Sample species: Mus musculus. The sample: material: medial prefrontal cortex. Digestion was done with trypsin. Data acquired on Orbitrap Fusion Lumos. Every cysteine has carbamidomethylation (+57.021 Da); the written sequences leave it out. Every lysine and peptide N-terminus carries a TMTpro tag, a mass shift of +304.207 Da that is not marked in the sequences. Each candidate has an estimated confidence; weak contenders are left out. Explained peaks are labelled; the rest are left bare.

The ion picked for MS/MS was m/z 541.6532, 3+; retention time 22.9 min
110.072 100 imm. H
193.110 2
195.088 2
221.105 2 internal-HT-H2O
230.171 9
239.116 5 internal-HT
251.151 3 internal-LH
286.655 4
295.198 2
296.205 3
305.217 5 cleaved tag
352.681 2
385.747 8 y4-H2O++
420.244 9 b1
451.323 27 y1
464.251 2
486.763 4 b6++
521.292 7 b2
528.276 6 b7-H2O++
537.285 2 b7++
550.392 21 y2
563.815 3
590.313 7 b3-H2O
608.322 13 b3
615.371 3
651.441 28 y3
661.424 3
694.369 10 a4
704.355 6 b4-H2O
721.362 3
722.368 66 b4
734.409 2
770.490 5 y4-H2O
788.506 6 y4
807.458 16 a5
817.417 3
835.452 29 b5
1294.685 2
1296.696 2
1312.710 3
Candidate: DTSNLHTVK [confident]
Calculated mass: 1621.9285 Da | Precursor mass error: +5.7 ppm | Explained intensity: 89% | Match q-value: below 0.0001 | Source protein: Neurexin-1 (Nrxn1, Q9CS84) | Location: 1003-1011 | Species: Mus musculus | Observed mass: 1621.938 Da | Residues the ladder does not order: none